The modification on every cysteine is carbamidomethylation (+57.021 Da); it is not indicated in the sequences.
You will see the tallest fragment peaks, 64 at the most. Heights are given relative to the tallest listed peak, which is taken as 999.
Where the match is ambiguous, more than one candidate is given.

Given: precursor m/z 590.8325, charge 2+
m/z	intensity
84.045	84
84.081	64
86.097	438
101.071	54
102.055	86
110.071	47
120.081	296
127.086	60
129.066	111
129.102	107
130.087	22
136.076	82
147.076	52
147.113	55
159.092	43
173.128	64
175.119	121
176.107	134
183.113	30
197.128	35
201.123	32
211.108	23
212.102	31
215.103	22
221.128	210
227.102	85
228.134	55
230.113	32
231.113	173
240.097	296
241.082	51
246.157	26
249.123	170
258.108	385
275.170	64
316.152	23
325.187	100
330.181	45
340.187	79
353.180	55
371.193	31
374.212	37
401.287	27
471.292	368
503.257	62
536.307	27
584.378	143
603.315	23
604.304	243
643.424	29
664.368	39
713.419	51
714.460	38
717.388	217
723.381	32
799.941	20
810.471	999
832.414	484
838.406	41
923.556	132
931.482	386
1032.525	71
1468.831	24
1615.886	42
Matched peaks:
84.045,immonium E-H2O
84.081,immonium K-NH3
86.097,immonium L/I
101.071,immonium Q
102.055,a1
129.102,y1-H2O
130.087,y1-NH3
147.113,y1
197.128,internal PV
227.102,internal PE
228.134,internal VQ
230.113,a2
240.097,b2-H2O
241.082,b2-NH3
258.108,b2
275.170,y2
325.187,internal PVQ
340.187,internal LPE
353.180,b3-H2O
371.193,b3
471.292,y4
536.307,internal PELPV
584.378,y5
664.368,internal PELPVQ
713.419,y6
810.471,y7
923.556,y8
Peptide: EQLPELPVQK
Posterior probability: 99%
Mods: none
Calculated monoisotopic mass: 1179.6499 Da
Intensity explained: 52%
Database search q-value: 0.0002
Protein match: Aspartyl/glutamyl-tRNA(Asn/Gln) amidotransferase subunit B (gatB, Q9HVT7)
Measured neutral mass: 1179.650 Da
Stretches of unproven order: E1-Q2, P7-V8

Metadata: Sample: Pseudomonas aeruginosa BWHPSA046. Recorded for this sample: strain: PAO1; material: total cell lysate; extract: streptavidin enrichment of desthiobiotin-clicked proteins. The protease here was trypsin. Data were collected on Q Exactive Plus. Fragments with a clear isotope pattern were recalculated as singly charged ions.